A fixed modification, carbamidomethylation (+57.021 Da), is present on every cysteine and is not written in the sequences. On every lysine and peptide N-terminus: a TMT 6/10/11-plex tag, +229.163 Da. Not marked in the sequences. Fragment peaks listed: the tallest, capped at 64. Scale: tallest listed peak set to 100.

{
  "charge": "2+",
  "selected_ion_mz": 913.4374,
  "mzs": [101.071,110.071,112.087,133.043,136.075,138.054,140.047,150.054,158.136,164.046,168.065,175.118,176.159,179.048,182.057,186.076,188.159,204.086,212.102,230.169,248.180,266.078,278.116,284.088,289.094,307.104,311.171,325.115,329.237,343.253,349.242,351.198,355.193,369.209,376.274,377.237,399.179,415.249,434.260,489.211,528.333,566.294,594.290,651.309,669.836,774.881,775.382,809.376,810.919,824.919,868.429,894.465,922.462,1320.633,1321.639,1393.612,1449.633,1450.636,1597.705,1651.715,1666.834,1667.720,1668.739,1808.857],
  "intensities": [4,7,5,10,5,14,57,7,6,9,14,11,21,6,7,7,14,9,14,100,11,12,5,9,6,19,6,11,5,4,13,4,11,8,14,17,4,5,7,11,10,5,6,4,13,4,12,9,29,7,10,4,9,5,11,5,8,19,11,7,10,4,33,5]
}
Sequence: FGCGTGICVRPNVC (prob. 90%)
Modifications: only the fixed ones; Share of listed intensity explained: 31%; Bonds covered: 9 of 13; Neutral mass: 1824.860 Da; Specificity: one end was not made by the enzyme
Marked peaks:
- 179.048: y1
- 278.116: y2
- 489.211: y4
- 1449.633: y13
- 377.237: b1
- 434.260: b2
- 594.290: b3
- 651.309: b4
- 809.376: b6
- 922.462: b7
- 774.881: b12^2+
- 1320.633: b10-NH3
- 349.242: a1
- 566.294: a3
- 894.465: a7
- 112.087: imm. R-NH3
- 133.043: imm. C(cam)
- 230.169: intact tag

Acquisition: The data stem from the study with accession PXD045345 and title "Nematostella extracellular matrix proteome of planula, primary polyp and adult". Organism(s): Nematostella vectensis. Sample details: material: decellularized mesoglea (extracellular matrix). The protease here was trypsin. The instrument in this experiment was Q Exactive.